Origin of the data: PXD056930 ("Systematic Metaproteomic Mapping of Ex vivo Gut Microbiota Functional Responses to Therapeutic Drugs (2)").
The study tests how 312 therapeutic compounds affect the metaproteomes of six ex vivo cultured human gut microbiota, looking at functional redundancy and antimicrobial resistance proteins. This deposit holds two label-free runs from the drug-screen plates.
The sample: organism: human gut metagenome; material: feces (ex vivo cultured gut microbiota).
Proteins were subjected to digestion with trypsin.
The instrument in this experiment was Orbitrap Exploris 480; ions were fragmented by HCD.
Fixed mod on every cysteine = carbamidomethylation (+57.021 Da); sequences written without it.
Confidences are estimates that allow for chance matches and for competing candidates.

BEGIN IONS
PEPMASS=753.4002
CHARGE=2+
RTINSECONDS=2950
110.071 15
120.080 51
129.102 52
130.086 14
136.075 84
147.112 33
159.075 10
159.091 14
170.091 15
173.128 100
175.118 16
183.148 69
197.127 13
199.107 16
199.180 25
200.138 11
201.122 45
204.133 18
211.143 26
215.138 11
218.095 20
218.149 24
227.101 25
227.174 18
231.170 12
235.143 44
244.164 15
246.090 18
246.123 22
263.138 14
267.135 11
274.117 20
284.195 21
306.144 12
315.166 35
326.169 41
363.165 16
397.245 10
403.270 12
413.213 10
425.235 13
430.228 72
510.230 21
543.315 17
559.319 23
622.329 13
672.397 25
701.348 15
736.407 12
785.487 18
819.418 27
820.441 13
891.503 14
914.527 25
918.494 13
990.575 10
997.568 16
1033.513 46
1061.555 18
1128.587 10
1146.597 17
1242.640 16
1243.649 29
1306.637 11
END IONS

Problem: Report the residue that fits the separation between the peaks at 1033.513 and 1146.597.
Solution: The residue mass of leucine or isoleucine (L/I) is 113.084, which matches the gap of 113.084.

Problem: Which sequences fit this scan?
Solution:
1. VYPIDVFELPEGK (confidence 0.99)

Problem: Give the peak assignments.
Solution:
147.112 → y1
204.133 → y2
430.228 → y4
543.315 → y5
819.418 → y7
918.494 → y8
1033.513 → y9
1146.597 → y10
1243.649 → y11
622.329 → y11 2+
263.138 → b2
129.102 → y1-H2O
130.086 → y1-NH3
315.166 → y3-H2O
1128.587 → y10-H2O
235.143 → a2
326.169 → internal-PID
425.235 → internal-PIDV
701.348 → internal-PIDVFE
120.080 → imm(F)
136.075 → imm(Y)
Probably co-isolated: TVNMM(+15.99)ELINNIAK, 2+, precursor 753.89. Ions: b2 201.122, y2 218.149, y5 559.319, y6 672.397, y7 785.487, y8 914.527, y9 1061.555, y11 1306.637